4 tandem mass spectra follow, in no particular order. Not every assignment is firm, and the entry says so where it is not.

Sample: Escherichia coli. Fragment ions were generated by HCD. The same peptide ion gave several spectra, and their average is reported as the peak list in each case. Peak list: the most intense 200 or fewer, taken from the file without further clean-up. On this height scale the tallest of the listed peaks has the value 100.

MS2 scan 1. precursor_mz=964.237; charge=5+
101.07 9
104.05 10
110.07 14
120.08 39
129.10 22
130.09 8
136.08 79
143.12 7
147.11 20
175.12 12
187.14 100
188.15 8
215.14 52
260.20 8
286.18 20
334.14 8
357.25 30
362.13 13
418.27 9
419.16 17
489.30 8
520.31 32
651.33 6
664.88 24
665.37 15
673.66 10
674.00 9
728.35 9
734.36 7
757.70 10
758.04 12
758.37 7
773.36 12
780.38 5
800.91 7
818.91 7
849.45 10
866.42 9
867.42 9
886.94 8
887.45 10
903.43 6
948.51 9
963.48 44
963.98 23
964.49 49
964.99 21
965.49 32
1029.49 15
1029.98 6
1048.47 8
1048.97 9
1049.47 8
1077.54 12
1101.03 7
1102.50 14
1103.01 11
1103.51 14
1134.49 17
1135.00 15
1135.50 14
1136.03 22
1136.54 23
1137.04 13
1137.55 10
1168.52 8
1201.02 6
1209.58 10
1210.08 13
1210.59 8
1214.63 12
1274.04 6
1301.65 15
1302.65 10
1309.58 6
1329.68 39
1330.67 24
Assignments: 147.11 -> y1, 260.20 -> y2, 418.27 -> y4, 489.30 -> y5, 849.45 -> y8, 948.51 -> y9, 1077.54 -> y10, 1214.63 -> y11, 1301.65 -> y12, 651.33 -> y12++, 800.91 -> y15++, 866.42 -> y16++, 1048.47 -> y19++, 1134.49 -> y21++, 215.14 -> b2, 286.18 -> b3, 818.91 -> b15++, 887.45 -> b16++, 1101.03 -> b19++, 734.36 -> b19+++, 129.10 -> y1-H2O, 130.09 -> y1-NH3, 1102.50 -> y21-CH4SO++, 187.14 -> a2, 101.07 -> immonium Q, 104.05 -> immonium M, 110.07 -> immonium H, 120.08 -> immonium F, 136.08 -> immonium Y, 188.15 -> a2 isotope, 1048.97 -> y19++ isotope, 1049.47 -> y19++ 2nd isotope, 1103.01 -> y21-CH4SO++ isotope, 1103.51 -> y21-CH4SO++ 2nd isotope, 1135.00 -> y21++ isotope, 1135.50 -> y21++ 2nd isotope, 1302.65 -> y12 isotope
Peptide: TLAAQFN[Deamidated]RPGHDIVDHYTYAFMGDGC[Carbamidomethyl]M[Oxidation]MEGISHEVC[Carbamidomethyl]SLAGTLK
Conf.: tentative, 50%
Runners-up: TLAAQFN[Deamidated]RPGHDIVDHYTYAFMGDGC[Carbamidomethyl]MM[Oxidation]EGISHEVC[Carbamidomethyl]SLAGTLK - speculative, 35%; TLAAQFN[Deamidated]RPGHDIVDHYTYAFM[Oxidation]GDGC[Carbamidomethyl]MMEGISHEVC[Carbamidomethyl]SLAGTLK - speculative, 5%
Positional isomers that this scan does not fully resolve.
Source protein: Transketolase 1 (tktA, P27302)
Position in protein: 132-174

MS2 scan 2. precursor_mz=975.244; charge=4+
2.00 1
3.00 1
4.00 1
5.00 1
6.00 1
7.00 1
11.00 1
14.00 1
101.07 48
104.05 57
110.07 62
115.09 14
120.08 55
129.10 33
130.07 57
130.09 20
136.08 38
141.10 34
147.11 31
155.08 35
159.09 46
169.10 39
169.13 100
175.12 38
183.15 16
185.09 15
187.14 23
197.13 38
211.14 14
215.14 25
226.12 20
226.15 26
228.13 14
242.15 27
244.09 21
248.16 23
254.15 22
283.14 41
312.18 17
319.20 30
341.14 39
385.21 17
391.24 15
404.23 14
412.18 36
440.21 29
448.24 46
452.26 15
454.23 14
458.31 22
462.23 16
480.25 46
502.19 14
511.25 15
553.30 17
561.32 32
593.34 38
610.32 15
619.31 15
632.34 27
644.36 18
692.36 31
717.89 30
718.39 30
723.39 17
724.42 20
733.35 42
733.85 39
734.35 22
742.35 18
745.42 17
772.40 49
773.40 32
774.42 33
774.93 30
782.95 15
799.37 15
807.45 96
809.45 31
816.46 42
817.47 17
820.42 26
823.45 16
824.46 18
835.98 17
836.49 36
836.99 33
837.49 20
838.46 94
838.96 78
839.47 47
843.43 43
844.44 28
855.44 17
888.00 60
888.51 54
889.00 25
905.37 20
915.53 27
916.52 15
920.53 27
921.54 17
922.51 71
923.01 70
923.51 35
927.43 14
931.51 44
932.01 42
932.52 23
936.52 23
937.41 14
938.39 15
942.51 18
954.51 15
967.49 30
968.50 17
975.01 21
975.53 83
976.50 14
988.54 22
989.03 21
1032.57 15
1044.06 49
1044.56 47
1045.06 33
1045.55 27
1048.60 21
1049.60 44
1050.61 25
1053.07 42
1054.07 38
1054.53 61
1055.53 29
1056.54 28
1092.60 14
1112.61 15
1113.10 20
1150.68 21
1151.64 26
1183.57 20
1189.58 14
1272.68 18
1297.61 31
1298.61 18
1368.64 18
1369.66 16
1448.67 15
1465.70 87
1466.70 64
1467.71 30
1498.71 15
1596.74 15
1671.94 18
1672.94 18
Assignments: 147.11 -> y1, 248.16 -> y2, 319.20 -> y3, 448.24 -> y4, 692.36 -> y6, 820.42 -> y7, 967.49 -> y8, 1054.53 -> y9, 1183.57 -> y10, 799.37 -> y14++, 215.14 -> b2, 480.25 -> b4, 593.34 -> b5, 936.52 -> b8, 1049.60 -> b9, 644.36 -> b11++, 717.89 -> b12++, 774.42 -> b13++, 838.46 -> b14++, 888.00 -> b15++, 931.51 -> b16++, 1053.07 -> b18++, 129.10 -> y1-H2O, 130.09 -> y1-NH3, 1448.67 -> y13-H2O, 1297.61 -> y23-NH3++, 197.13 -> b2-H2O, 1032.57 -> b9-NH3, 922.51 -> b16-H2O++, 1044.06 -> b18-H2O++, 187.14 -> a2, 452.26 -> a4, 141.10 -> internal PA-CO, 155.08 -> internal GP, 169.10 -> internal PA, 228.13 -> internal QV, 242.15 -> internal LQ, 254.15 -> internal GPV, 101.07 -> immonium Q, 104.05 -> immonium M, 110.07 -> immonium H, 120.08 -> immonium F, 159.09 -> immonium W, 718.39 -> b12++ isotope, 774.93 -> b13++ isotope, 838.96 -> b14++ isotope, 839.47 -> b14++ 2nd isotope, 888.51 -> b15++ isotope, 889.00 -> b15++ 2nd isotope, 923.01 -> b16-H2O++ isotope, 923.51 -> b16-H2O++ 2nd isotope, 932.01 -> b16++ isotope, 932.52 -> b16++ 2nd isotope, 968.50 -> y8 isotope, 1044.56 -> b18-H2O++ isotope, 1045.06 -> b18-H2O++ 2nd isotope, 1045.55 -> b18-H2O++ 3rd isotope, 1050.61 -> b9 isotope, 1055.53 -> y9 isotope, 1056.54 -> y9 2nd isotope
Peptide: TLQHIETLITHFLQVSWGPVMPAN[Deamidated]ESFQMIEATK
Conf.: firm, 98%
PTMs: deamidation on N24
Chemical formula: C177H273N43O52S2
Explained intensity: 49%
Source protein: NADH-quinone oxidoreductase subunit C/D (nuoC, P33599)
Position in protein: 504-537

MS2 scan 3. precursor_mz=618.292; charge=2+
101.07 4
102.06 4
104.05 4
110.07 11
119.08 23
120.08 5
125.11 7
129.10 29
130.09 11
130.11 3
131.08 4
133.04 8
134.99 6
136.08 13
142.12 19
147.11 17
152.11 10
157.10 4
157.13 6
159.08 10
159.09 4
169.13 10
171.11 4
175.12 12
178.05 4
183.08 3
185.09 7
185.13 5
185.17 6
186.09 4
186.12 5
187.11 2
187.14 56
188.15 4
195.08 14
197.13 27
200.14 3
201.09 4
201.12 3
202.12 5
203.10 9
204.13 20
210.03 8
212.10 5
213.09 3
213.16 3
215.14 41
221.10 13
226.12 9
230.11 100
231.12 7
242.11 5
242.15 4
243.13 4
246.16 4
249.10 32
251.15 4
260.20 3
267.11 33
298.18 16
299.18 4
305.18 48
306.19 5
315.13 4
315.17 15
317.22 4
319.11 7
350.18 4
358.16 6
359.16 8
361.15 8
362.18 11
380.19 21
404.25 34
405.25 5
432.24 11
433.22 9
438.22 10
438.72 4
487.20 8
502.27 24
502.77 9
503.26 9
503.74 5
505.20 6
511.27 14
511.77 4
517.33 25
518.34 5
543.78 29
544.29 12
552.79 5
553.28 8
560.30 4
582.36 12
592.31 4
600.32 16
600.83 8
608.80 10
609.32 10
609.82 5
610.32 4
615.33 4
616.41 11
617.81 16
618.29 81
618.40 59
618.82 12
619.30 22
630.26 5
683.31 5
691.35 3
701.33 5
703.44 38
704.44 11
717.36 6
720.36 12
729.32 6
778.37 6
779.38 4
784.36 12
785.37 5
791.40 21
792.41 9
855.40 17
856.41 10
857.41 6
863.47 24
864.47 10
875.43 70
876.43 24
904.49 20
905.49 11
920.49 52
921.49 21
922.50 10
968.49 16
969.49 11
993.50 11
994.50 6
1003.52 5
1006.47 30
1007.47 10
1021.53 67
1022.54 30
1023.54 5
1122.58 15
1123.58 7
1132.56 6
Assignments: 147.11 -> y1, 317.22 -> y3, 691.35 -> y6, 778.37 -> y7, 875.43 -> y8, 438.22 -> y8++, 1006.47 -> y9, 503.74 -> y9++, 230.11 -> b2, 361.15 -> b3, 129.10 -> y1-H2O, 130.09 -> y1-NH3, 212.10 -> b2-H2O, 213.09 -> b2-NH3, 202.12 -> a2, 618.29 -> precursor++, 101.07 -> immonium Q, 102.06 -> immonium E, 104.05 -> immonium M, 130.11 -> y1-H2O isotope, 231.12 -> b2 isotope, 438.72 -> y8++ isotope, 779.38 -> y7 isotope, 876.43 -> y8 isotope, 1007.47 -> y9 isotope
Peptide: TQMPSMNEAVK
Conf.: firm, 99%
PTMs: none
Chemical formula: C50H86N14O18S2
Explained intensity: 22%

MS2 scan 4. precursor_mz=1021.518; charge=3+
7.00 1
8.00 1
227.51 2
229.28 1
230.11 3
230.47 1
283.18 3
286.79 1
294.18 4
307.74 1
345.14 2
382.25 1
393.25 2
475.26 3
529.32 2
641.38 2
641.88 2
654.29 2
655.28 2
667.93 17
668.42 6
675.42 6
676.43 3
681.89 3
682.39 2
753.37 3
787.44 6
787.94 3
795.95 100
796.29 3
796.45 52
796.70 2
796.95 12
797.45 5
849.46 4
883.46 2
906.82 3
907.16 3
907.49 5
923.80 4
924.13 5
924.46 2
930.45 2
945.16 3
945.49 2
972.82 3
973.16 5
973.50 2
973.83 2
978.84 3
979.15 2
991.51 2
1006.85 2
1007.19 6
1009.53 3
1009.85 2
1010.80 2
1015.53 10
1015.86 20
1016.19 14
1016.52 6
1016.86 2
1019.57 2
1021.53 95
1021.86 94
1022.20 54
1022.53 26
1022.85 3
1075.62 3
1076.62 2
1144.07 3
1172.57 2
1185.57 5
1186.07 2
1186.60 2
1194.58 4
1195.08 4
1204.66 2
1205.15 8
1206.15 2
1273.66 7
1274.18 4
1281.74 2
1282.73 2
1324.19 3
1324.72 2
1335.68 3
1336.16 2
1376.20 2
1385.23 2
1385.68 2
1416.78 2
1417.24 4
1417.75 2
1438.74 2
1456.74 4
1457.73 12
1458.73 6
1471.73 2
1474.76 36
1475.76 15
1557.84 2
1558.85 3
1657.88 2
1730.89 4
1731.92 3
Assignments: 294.18 -> y2, 393.25 -> y3, 675.42 -> y6, 1557.84 -> y15, 1075.62 -> y20++, 1205.15 -> y23++, 1273.66 -> y24++, 1324.19 -> y25++, 906.82 -> y26+++, 1417.24 -> y27++, 945.16 -> y27+++, 230.11 -> b2, 345.14 -> b3, 654.29 -> b6, 753.37 -> b14++, 930.45 -> b18++, 1144.07 -> b22++, 1194.58 -> b23++, 1335.68 -> b26++, 1385.23 -> b27++, 1186.60 -> y11-NH3, 1185.57 -> b23-H2O++, 1376.20 -> b27-H2O++, 1015.53 -> precursor-H2O+++, 1015.86 -> precursor-NH3+++, 1021.53 -> precursor+++, 283.18 -> internal PGK, 382.25 -> internal PGKV, 529.32 -> internal PGKVF, 676.43 -> y6 isotope, 907.16 -> y26+++ isotope, 907.49 -> y26+++ 2nd isotope, 945.49 -> y27+++ isotope, 1016.19 -> precursor-NH3+++ isotope, 1016.52 -> precursor-NH3+++ 2nd isotope, 1016.86 -> precursor-NH3+++ 3rd isotope, 1021.86 -> precursor+++ isotope, 1022.20 -> precursor+++ 2nd isotope, 1022.53 -> precursor+++ 3rd isotope, 1186.07 -> b23-H2O++ isotope, 1195.08 -> b23++ isotope, 1274.18 -> y24++ isotope, 1417.75 -> y27++ isotope, 1558.85 -> y15 isotope
Peptide: TQDATHGN[Deamidated]SLSHRVPGSIGQNQTPGKVFK
Conf.: tentative, 55%
Runners-up: TQDATHGNSLSHRVPGSIGQN[Deamidated]QTPGKVFK - speculative, 35%
Positional isomers that this scan does not fully resolve.
Source protein: Large ribosomal subunit protein uL3 (rplC, P60438)
Position in protein: 129-157